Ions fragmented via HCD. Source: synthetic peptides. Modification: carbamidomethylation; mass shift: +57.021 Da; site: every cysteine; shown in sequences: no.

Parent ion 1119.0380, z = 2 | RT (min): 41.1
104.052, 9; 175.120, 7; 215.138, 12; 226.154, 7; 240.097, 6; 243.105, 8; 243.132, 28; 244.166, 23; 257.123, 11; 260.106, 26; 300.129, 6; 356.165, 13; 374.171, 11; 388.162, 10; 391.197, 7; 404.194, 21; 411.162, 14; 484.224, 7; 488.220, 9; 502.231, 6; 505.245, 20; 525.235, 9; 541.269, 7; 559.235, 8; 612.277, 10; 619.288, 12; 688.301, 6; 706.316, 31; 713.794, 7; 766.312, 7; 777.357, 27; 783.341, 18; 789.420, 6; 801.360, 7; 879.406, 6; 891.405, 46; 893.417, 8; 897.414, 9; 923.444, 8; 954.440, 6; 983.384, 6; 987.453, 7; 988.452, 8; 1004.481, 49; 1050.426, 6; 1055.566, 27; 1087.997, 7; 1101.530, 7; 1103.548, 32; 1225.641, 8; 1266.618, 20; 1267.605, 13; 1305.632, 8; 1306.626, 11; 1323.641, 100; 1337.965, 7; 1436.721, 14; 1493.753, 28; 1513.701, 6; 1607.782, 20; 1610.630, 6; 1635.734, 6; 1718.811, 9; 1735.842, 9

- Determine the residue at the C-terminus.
  Lysine (K)

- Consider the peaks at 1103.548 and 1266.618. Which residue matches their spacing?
  Subtraction gives 163.070, which matches the residue mass of tyrosine (Y) (163.063).

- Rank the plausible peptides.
  1. ELMQQNGIGYVLNASNTCPK [confident, 99%]

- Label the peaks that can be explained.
  y12 (1323.641), y9 (1004.481), y8 (891.405), y10 (1103.548), y6 (706.316), b2 (243.132), y14 (1493.753), y7 (777.357), internal-MQ (260.106), y2 (244.166), y3 (404.194), y15 (1607.782), y11 (1266.618), y4 (505.245), b7-H2O (783.341), y13 (1436.721), b3-H2O (356.165), a2 (215.138), y5 (619.288), internal-QQ (257.123), b3 (374.171), y12-NH3 (1306.626), internal-MQQ (388.162), b5-H2O (612.277), y16 (1735.842), y4-NH3 (488.220), Imm-M (104.052), y16-NH3 (1718.811), b8-NH3 (897.414), y12-H2O (1305.632), y17-H2O 2+ (923.444), y9-NH3 isotope (988.452), internal-GIGY (391.197), b4-H2O (484.224), y9-NH3 (987.453), b7 (801.360), y2-H2O (226.154), b9-NH3 (954.440), internal-QNG (300.129), y6-H2O (688.301), b4 (502.231)

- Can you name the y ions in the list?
  y2, y3, y4, y5, y6, y7, y8, y9, y10, y11, y12, y13, y14, y15 and y16.